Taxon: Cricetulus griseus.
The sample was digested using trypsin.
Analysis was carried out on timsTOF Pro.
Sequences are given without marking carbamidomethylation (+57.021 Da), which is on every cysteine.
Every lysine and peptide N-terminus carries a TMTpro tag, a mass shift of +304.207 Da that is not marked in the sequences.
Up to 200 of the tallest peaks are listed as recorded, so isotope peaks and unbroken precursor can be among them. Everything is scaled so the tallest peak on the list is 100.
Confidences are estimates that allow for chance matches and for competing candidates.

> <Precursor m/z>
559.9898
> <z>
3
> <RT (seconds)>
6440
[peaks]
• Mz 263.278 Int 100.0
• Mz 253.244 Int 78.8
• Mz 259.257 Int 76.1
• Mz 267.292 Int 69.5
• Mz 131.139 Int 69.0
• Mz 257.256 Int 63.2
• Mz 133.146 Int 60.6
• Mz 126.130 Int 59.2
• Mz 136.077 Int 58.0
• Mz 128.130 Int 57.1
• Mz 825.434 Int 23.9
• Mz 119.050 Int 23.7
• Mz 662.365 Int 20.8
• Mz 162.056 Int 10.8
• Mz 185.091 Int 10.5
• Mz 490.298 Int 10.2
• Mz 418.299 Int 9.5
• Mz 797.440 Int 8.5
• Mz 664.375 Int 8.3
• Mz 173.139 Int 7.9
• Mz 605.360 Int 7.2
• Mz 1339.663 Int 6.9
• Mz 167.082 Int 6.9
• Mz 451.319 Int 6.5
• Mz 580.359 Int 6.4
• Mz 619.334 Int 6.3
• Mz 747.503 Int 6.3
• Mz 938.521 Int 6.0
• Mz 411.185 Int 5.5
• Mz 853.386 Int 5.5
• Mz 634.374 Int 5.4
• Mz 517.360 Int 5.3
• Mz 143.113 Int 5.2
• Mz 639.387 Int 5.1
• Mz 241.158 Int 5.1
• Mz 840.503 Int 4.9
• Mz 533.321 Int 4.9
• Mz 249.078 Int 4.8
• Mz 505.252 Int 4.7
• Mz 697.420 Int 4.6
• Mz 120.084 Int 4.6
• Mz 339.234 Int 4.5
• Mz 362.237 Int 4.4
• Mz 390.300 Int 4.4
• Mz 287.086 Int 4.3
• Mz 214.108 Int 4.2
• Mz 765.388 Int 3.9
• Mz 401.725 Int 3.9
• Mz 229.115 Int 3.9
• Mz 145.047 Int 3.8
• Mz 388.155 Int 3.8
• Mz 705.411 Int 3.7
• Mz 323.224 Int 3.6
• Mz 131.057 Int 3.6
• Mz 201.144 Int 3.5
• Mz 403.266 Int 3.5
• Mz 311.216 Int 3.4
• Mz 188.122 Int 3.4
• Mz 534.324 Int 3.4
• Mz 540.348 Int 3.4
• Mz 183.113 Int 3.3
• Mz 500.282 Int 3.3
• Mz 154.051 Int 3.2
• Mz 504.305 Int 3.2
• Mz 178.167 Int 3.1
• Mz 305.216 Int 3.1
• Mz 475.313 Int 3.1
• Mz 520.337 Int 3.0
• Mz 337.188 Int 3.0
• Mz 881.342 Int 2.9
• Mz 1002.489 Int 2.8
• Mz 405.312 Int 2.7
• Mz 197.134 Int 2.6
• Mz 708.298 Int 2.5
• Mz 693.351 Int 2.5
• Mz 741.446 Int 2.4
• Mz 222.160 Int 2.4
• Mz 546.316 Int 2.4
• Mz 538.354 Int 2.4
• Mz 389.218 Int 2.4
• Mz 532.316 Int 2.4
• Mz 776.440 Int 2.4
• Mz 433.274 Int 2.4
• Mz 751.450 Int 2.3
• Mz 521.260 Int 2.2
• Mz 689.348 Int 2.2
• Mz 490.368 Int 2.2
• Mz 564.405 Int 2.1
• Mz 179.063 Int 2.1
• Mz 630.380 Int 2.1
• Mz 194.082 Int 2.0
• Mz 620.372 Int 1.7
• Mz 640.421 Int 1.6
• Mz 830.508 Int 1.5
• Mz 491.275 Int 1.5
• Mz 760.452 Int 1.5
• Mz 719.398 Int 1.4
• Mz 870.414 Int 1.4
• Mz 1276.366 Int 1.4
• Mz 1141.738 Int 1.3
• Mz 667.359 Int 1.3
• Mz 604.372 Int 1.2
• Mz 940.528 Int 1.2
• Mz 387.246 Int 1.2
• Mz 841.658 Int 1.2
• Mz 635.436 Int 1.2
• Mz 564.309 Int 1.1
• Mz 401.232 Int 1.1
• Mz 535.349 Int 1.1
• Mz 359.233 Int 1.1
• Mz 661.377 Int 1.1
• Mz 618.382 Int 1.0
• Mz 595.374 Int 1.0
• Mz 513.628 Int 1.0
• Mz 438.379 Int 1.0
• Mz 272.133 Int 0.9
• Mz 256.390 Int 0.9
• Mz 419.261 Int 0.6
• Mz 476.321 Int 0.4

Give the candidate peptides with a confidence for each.
LDEYITTSK
Reliability: 0.99
Competing matches: none

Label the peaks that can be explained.
reporter (126.130); reporter (128.130); reporter (131.139); reporter (133.146); Y immonium (136.077); intact tag (305.216); a1 (390.300); b1 (418.299); y1 (451.319); y6-17^2+ (500.282); y2-18 (520.337); b2 (533.321); b2 13C (534.324); y2 (538.354); y7-18^2+ (564.309); a3 (634.374); y3 (639.387); b3 (662.365); a4 (797.440); b4 (825.434); b5 (938.521)

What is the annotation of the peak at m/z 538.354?
Peak at m/z 538.354, assigned y2: the last 2 residues (SK), charge 1+.

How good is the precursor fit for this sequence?
m/z (calc) = 559.9900; error = -0.4 ppm.